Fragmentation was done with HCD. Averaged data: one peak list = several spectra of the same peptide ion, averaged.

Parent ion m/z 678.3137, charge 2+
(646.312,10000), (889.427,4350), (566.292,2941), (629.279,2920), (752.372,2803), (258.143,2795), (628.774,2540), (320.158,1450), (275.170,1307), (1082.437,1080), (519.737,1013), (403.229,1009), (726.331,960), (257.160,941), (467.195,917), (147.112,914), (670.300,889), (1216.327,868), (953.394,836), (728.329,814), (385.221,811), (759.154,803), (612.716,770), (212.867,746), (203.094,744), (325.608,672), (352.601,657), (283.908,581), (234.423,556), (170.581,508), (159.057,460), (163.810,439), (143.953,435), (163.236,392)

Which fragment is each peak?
{"y1": 147.112, "y2-H2O": 257.160, "y2-NH3": 258.143, "y2": 275.170, "b3": 320.158, "y3-H2O": 385.221, "y3": 403.229, "b4": 467.195, "y4": 566.292, "y9++": 628.774, "y9++ isotope": 629.279, "p-CH4SO++": 646.312, "b6-CH4SO": 726.331, "y5": 752.372, "y6": 889.427, "b7": 953.394}

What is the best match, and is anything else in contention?
VGYM(+15.99)HWYQQK (0.99)

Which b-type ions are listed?
b3, b4 and b7.